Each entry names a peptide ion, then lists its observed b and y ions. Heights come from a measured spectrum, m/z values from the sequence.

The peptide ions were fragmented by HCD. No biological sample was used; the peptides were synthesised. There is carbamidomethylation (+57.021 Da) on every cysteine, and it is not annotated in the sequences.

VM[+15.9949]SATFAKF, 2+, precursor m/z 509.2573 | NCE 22
771.40   100 [y7+]
247.11   58 [b2+]
166.09   45 [y1+]
459.72   24 [y8++]
294.18   16 [y2+]
918.44   16 [y8+]
724.33   13 [b7+]
613.33   12 [y5+]
426.72   11 [b8++]
684.37   10 [y6+]
334.14   7 [b3+]
365.22   7 [y3+]
512.29   7 [y4+]
405.18   5 [b4+]
653.30   4 [b6+]
852.43   4 [b8+]
506.23   3 [b5+]

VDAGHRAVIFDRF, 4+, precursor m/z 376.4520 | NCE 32
584.28   100 [y4+]
437.21   86 [y3+]
609.33   64 [y10++]
354.18   51 [b7++]
322.19   47 [y2+]
707.36   29 [b7+]
697.37   21 [y5+]
166.09   19 [y1+]
318.66   17 [b6++]
215.10   14 [b2+]
403.72   14 [b8++]
580.82   11 [y9++]
512.29   10 [y8++]
806.43   9 [b8+]
867.47   7 [y7+]
644.85   6 [y11++]
636.32   5 [b6+]
796.44   5 [y6+]
286.14   3 [b3+]
292.64   3 [y4++]
406.56   3 [y10+++]

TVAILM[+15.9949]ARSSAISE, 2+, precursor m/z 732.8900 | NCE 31
235.09   100 [y2+]
272.16   87 [b3+]
201.12   81 [b2+]
1080.54   51 [y10+]
1117.60   50 [b11+]
148.06   49 [y1+]
1264.66   42 [y12+]
1230.69   34 [b12+]
967.45   33 [y9+]
820.42   28 [y8+]
385.24   26 [b4+]
1193.62   17 [y11+]
559.31   11 [b11++]
659.36   11 [b13++]
749.38   11 [y7+]
1046.57   9 [b10+]
348.18   8 [y3+]
959.53   7 [b9+]
523.79   6 [b10++]
1317.72   5 [b13+]
498.33   3 [b5+]
872.50   3 [b8+]

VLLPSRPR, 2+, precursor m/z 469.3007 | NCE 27
612.36   100 [y5+]
213.16   91 [b2+]
363.22   64 [y6++]
306.68   63 [y5++]
725.44   27 [y6+]
419.77   23 [y7++]
326.24   10 [b3+]
272.17   9 [y2+]
175.12   7 [y1+]
666.43   4 [b6+]
838.53   4 [y7+]
515.30   3 [y4+]
763.48   3 [b7+]

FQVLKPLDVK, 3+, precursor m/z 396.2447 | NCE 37
246.18   100 [y2+]
147.11   94 [y1+]
571.34   88 [y5+]
276.13   69 [b2+]
361.21   32 [y3+]
474.29   17 [y4+]
699.44   16 [y6+]
375.20   11 [b3+]
812.52   6 [y7+]
286.18   4 [y5++]

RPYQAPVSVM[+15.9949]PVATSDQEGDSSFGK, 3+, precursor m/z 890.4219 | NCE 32
1145.58   100 [b10+]
998.54   67 [b9+]
1328.56   61 [y13+]
1524.68   57 [y15+]
899.47   46 [b8+]
1257.52   46 [y12+]
812.44   44 [b7+]
616.32   42 [b5+]
1156.48   39 [y11+]
573.29   34 [b10++]
697.32   32 [y7+]
525.27   24 [y5+]
450.24   21 [b8++]
762.84   21 [y15++]
1069.44   19 [y10+]
826.36   18 [y8+]
351.20   17 [y3+]
954.42   17 [y9+]
204.13   15 [y2+]
438.23   13 [y4+]
357.19   12 [b6++]
499.77   11 [b9++]
545.28   8 [b4+]
1427.63   8 [y14+]
671.35   7 [b12++]
706.87   6 [b13++]
254.16   5 [b2+]
640.29   5 [y6+]
836.36   5 [y16++]
1341.70   5 [b12+]
147.11   4 [y1+]
406.72   4 [b7++]
417.22   3 [b3+]
621.82   3 [b11++]
1513.78   3 [b14+]
308.66   2 [b5++]
713.37   2 [b6+]
1412.74   2 [b13+]

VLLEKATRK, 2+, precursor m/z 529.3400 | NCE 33
845.52   100 [y7+]
423.26   80 [y7++]
732.44   79 [y6+]
213.16   64 [b2+]
479.81   59 [y8++]
603.39   59 [y5+]
475.30   52 [y4+]
326.24   13 [b3+]
404.26   11 [y3+]
366.72   10 [y6++]
302.20   9 [y5++]
456.29   9 [b8++]
147.11   7 [y1+]
958.60   7 [y8+]
455.29   6 [b4+]
654.42   3 [b6+]

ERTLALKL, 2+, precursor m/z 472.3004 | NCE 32
684.40   100 [b6+]
571.32   75 [b5+]
260.20   33 [y2+]
500.28   9 [b4+]
812.50   9 [b7+]
132.10   7 [y1+]
286.15   3 [b2+]
373.28   3 [y3+]
387.20   3 [b3+]
406.75   3 [b7++]
407.78   2 [y7++]
444.32   1 [y4+]

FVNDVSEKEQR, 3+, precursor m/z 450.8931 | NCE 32
776.39   100 [y6+]
552.77   79 [y9++]
438.23   37 [y7++]
303.18   30 [y2+]
560.32   28 [y4+]
602.30   28 [y10++]
388.70   26 [y6++]
495.75   26 [y8++]
875.46   24 [y7+]
432.22   23 [y3+]
689.36   23 [y5+]
247.14   13 [b2+]
990.49   12 [y8+]
175.12   10 [y1+]
345.18   4 [y5++]
280.66   3 [y4++]
1104.53   3 [y9+]
476.21   2 [b4+]

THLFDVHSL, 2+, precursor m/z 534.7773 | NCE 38
110.07   100 [immonium H]
239.11   79 [b2+]
352.20   24 [b3+]
356.19   24 [y3+]
614.29   19 [b5+]
219.13   12 [y2+]
713.36   12 [b6+]
717.36   7 [y6+]
132.10   6 [y1+]
455.26   6 [y4+]
830.44   5 [y7+]
425.71   2 [b7++]
484.25   2 [y8++]
570.29   2 [y5+]

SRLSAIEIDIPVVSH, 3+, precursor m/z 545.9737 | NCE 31
538.30   100 [y5+]
757.42   83 [b7+]
985.53   76 [b9+]
269.65   40 [y5++]
628.38   40 [b6+]
243.11   31 [y2+]
515.29   26 [b5+]
342.18   22 [y3+]
766.41   17 [y7+]
156.08   14 [y1+]
651.38   12 [y6+]
379.21   8 [b7++]
441.25   8 [y4+]
879.49   8 [y8+]
1098.62   8 [b10+]
870.50   5 [b8+]
493.27   4 [b9++]
326.19   3 [y6++]
435.76   3 [b8++]
314.69   2 [b6++]
444.26   2 [b4+]
1008.54   2 [y9+]

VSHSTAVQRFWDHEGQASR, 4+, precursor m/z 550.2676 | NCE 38
518.27   100 [y5+]
647.31   54 [y6+]
784.37   27 [y7+]
175.12   24 [y1+]
937.95   20 [y16++]
625.63   19 [y16+++]
843.91   19 [y14++]
333.19   18 [y3+]
392.69   18 [y7++]
808.39   16 [y13++]
707.85   13 [b12++]
758.86   11 [y12++]
894.43   11 [y15++]
461.25   10 [y4+]
262.15   8 [y2+]
596.62   8 [y15+++]
324.17   7 [b3+]
512.25   7 [b5+]
899.40   7 [y8+]
187.11   6 [b2+]
583.28   6 [b6+]
557.29   5 [b10++]
562.94   5 [y14+++]
694.83   5 [y11++]
776.38   5 [b13++]
517.92   4 [b13+++]
671.32   4 [y17+++]
483.76   3 [b9++]
616.78   3 [y10++]
675.32   3 [b18+++]
682.35   3 [b7+]
700.33   3 [y18+++]
411.20   2 [b4+]
506.24   2 [y12+++]
1085.48   2 [y9+]